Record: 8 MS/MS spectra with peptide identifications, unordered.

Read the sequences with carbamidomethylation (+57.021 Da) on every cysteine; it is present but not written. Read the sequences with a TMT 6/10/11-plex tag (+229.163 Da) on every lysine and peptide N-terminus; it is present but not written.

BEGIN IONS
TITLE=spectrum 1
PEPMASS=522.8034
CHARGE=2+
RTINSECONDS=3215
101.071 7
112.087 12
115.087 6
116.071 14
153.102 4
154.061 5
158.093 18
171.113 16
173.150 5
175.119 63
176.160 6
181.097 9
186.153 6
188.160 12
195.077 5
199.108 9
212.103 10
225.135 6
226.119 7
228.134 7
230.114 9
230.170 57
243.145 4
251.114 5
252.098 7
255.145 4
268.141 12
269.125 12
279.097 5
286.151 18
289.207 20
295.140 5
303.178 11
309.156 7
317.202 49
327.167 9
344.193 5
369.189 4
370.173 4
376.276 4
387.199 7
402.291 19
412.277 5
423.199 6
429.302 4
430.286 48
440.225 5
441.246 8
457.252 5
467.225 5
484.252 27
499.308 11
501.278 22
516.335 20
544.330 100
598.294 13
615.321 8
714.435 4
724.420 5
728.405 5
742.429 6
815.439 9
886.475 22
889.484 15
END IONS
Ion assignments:
ion	m/z
y1 +R	175.119
y2 +Q	303.178
y4 +PT	501.278
y5 +N	615.321
y6 +I	728.405
b1 +S	317.202
b2 +I	430.286
b3 +N	544.330
b5 +PT	742.429
y1-NH3	158.093
y2-NH3	286.151
y3-NH3	387.199
y4-NH3	484.252
y5-NH3	598.294
b2-H2O	412.277
b5-H2O	724.420
a1	289.207
a2	402.291
a3	516.335
a5	714.435
int(PT-CO)	171.113
int(PT-H2O)	181.097
int(PT)	199.108
int(NP)	212.103
int(IN)	228.134
int(TQ)	230.114
int(PTQ-H2O)	309.156
int(PTQ)	327.167
imm Q	101.071
imm R-NH3	112.087
cleaved tag	230.170
Candidates, best first:
1) SINPTQR, very strong, 99%
Chemical formula: C41[13C]4H78N13[15N]O14; Precursor mass error: -0.4 ppm

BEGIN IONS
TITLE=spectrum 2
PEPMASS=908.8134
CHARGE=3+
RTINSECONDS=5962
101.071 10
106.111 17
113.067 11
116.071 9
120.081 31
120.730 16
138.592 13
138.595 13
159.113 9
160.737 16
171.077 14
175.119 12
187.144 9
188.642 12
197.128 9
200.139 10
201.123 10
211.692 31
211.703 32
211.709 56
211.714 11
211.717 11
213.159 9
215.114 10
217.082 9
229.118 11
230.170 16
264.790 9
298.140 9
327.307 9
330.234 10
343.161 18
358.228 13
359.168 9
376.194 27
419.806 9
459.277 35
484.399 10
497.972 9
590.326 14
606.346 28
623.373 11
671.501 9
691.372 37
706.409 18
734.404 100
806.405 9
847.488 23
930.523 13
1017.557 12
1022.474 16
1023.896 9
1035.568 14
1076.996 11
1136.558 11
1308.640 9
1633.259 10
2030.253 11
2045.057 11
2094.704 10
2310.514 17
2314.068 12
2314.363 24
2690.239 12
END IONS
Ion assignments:
ion	m/z
y1 +R	175.119
y4 +GSG	376.194
y6 +TI	590.326
y7 +T	691.372
y8 +D	806.405
y10 +DT	1022.474
b1 +Q	358.228
b2 +T	459.277
b3 +F	606.346
b4 +Q	734.404
b5 +L	847.488
b7 +TS	1035.568
y2-NH3	215.114
y4-NH3	359.168
b6-H2O	930.523
b7-H2O	1017.557
a1	330.234
a4	706.409
int(LDN)	343.161
imm Q	101.071
imm F	120.081
cleaved tag	230.170
Candidates, best first:
1) QTFQLTSVLDNLLDTDTTIGSGR, very strong, 99%
Chemical formula: C114[13C]4H195N30[15N]O42; Precursor mass error: +0.1 ppm; Protein's organism: Drosophila melanogaster

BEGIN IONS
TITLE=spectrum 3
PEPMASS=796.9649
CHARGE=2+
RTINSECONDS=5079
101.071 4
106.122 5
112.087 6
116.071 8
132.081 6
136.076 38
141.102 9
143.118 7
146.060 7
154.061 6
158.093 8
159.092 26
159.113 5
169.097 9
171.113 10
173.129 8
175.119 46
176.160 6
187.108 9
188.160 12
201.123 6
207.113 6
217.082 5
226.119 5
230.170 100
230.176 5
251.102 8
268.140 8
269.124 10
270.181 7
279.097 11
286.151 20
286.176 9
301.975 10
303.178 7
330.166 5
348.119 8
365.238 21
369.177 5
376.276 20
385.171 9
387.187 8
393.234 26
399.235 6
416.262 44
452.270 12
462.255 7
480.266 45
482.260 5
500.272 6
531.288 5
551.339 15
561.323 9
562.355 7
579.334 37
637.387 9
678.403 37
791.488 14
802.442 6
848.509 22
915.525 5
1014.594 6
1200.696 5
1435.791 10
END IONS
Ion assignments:
ion	m/z
y1 +R	175.119
y2 +Q	303.178
y3 +I	416.262
y4 +D	531.288
y7 +GLT	802.442
y8 +L	915.525
y9 +V	1014.594
y11 +SV	1200.696
b1 +Y	393.234
b2 +S	480.266
b3 +V	579.334
b4 +V	678.403
b5 +L	791.488
b6 +G	848.509
y1-NH3	158.093
y2-NH3	286.151
y3-NH3	399.235
b2-H2O	462.255
b3-H2O	561.323
a1	365.238
a2	452.270
a3	551.339
int(LG-CO)	143.118
int(SV-CO)	159.113
int(SV-H2O)	169.097
int(LG)	171.113
int(SV)	187.108
int(TD)	217.082
int(VLG)	270.181
int(SVV)	286.176
int(LTD)	330.166
int(GLTD)	387.187
imm Q	101.071
imm R-NH3	112.087
imm Y	136.076
cleaved tag	230.170
Candidates, best first:
1) YSVVLGLTDIQR, very strong, 99%
Chemical formula: C69[13C]4H122N17[15N]O21; Precursor mass error: +1.0 ppm; Protein's organism: Drosophila melanogaster

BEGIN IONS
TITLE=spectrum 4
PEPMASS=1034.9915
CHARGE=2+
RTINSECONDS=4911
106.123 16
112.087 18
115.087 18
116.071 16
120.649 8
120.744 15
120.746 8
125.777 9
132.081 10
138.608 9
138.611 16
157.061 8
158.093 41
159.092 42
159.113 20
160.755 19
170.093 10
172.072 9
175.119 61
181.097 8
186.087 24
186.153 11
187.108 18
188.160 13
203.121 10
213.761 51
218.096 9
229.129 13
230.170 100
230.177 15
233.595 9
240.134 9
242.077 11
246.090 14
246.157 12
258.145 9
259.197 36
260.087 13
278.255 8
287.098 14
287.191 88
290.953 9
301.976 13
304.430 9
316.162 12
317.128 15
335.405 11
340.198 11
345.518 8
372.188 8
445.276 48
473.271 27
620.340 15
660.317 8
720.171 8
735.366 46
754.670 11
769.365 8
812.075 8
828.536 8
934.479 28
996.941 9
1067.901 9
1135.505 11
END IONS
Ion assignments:
ion	m/z
y1 +R	175.119
y2 +A	246.157
y9	934.479
b1 +G	287.191
b2 +W	473.271
b3 +F	620.340
b4 +D	735.366
b9	1135.505
y1-NH3	158.093
y2-NH3	229.129
y3-NH3	316.162
y6-NH3	660.317
a1	259.197
a2	445.276
int(SV-CO)	159.113
int(NG)	172.072
int(AN)	186.087
int(SV)	187.108
int(NM-CO)	218.096
int(SVA-H2O)	240.134
int(GDS-H2O)	242.077
int(NM)	246.090
int(SVA)	258.145
int(GDS)	260.087
int(DNG)	287.098
int(ANM)	317.128
int(SVAN)	372.188
imm R-NH3	112.087
imm W	159.092
cleaved tag	230.170
Candidates, best first:
1) GWFDNGGGDSVANMVSAR, strong, 90%
Chemical formula: C85[13C]4H134N25[15N]O29S; Precursor mass error: +2.4 ppm; Protein's organism: Drosophila melanogaster

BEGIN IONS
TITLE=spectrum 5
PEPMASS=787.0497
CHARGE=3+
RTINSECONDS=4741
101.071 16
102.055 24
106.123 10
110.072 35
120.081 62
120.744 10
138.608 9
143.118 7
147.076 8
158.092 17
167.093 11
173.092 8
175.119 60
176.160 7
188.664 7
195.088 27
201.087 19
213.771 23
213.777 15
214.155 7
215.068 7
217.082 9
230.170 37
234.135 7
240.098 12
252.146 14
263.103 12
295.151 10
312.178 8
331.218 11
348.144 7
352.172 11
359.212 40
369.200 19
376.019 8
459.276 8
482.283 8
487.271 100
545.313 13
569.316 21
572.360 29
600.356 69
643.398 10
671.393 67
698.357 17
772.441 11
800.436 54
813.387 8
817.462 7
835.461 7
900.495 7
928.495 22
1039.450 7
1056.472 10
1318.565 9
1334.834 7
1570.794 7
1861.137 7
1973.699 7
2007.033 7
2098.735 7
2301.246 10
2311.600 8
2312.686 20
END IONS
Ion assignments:
ion	m/z
y1 +R	175.119
y2 +H	312.178
y3 +G	369.200
y4 +I	482.283
y5 +S	569.316
y6 +E	698.357
y7 +D	813.387
y9 +EN	1056.472
y11 +FD	1318.565
b1 +E	359.212
b2 +Q	487.271
b3 +I	600.356
b4 +A	671.393
b5 +E	800.436
b6 +Q	928.495
y1-NH3	158.092
y2-NH3	295.151
y3-NH3	352.172
y9-NH3	1039.450
a1	331.218
a2	459.276
a3	572.360
a4	643.398
a5	772.441
a6	900.495
int(GH-CO)	167.093
int(AE-CO)	173.092
int(GH)	195.088
int(AE)	201.087
int(ES)	217.082
int(FD)	263.103
imm Q	101.071
imm E	102.055
imm H	110.072
imm F	120.081
cleaved tag	230.170
Candidates, best first:
1) EQIAEQLFDENDESIGHR, very strong, 99%
Chemical formula: C97[13C]4H156N27[15N]O37; Precursor mass error: -0.8 ppm

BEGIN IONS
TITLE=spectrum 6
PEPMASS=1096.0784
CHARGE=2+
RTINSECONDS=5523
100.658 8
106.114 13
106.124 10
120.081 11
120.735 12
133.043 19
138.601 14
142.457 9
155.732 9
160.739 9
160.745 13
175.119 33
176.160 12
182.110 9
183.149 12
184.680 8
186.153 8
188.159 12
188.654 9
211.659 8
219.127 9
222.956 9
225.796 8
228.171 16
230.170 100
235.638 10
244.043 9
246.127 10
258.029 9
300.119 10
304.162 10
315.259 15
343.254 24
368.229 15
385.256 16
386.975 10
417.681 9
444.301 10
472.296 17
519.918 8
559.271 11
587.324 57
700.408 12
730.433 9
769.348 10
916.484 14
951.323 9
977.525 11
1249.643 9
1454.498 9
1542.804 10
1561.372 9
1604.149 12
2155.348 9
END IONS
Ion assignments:
ion	m/z
y1 +R	175.119
y3 +PL	385.256
b1 +L	343.254
b2 +E	472.296
b3 +D	587.324
b4 +I	700.408
b6 +SE	916.484
y3-NH3	368.229
a1	315.259
a2	444.301
imm C(cam)	133.043
cleaved tag	230.170
Candidates, best first:
1) LEDISETIQSCLSTPLR, strong, 90%
Chemical formula: C90[13C]4H160N23[15N]O33S; Precursor mass error: +0.8 ppm; Protein's organism: Drosophila melanogaster

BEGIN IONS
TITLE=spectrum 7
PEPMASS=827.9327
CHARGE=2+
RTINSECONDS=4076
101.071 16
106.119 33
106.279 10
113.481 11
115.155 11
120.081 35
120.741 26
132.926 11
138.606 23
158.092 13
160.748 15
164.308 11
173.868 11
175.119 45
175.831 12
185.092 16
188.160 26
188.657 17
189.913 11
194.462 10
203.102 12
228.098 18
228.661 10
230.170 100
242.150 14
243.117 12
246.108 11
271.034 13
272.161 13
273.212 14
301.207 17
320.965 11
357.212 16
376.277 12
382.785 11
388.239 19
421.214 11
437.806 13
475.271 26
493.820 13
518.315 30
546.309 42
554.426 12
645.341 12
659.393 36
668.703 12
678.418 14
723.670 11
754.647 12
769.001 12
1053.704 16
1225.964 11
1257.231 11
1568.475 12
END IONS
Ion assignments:
ion	m/z
y1 +R	175.119
b1 +A	301.207
b2 +S	388.239
b3 +S	475.271
b4 +A	546.309
b5 +L	659.393
y1-NH3	158.092
a1	273.212
a4	518.315
int(SSA-H2O)	228.098
int(SSA)	246.108
int(SAL)	272.161
imm Q	101.071
imm F	120.081
cleaved tag	230.170
Candidates, best first:
1) ASSALQSFQTTER, very strong, 99%
Chemical formula: C67[13C]4H116N19[15N]O25; Precursor mass error: -1.0 ppm; Protein's organism: Drosophila melanogaster

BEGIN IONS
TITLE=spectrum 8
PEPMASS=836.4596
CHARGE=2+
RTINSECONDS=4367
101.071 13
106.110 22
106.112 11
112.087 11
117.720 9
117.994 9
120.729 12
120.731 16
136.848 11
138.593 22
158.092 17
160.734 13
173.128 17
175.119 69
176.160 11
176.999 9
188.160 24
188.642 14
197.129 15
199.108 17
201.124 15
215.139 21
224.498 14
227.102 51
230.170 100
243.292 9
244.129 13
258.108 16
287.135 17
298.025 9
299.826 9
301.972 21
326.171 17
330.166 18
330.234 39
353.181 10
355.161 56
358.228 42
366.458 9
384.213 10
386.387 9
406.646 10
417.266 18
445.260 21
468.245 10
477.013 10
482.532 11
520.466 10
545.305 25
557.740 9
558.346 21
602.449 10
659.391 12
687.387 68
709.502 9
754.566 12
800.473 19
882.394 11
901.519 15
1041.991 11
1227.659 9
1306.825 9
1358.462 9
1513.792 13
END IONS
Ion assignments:
ion	m/z
y1 +R	175.119
y4 +QLE	545.305
y10	1227.659
b1 +Q	358.228
b2 +S	445.260
b3 +L	558.346
b4 +E	687.387
b5 +L	800.473
b6 +T	901.519
y1-NH3	158.092
y2-NH3	287.135
a1	330.234
a2	417.266
a4	659.391
int(SLE)	330.166
int(PEQ)	355.161
int(PEQL)	468.245
imm Q	101.071
imm R-NH3	112.087
cleaved tag	230.170
Candidates, best first:
1) QSLELTPEQLER, very strong, 99%
Chemical formula: C69[13C]4H123N18[15N]O25; Precursor mass error: +0.3 ppm

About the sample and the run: The sample comes from Drosophila melanogaster. iPOND (isolation of proteins on nascent DNA) coupled to TMT quantitative proteomics was used to identify replication fork-associated proteins in post-MZT Drosophila embryos and cultured S2 cells. EdU pulse-labelled samples were compared with thymidine chase controls across biological replicates multiplexed in one TMT experiment per system. The peptides come from proteins digested with trypsin. How were the ions fragmented? By HCD.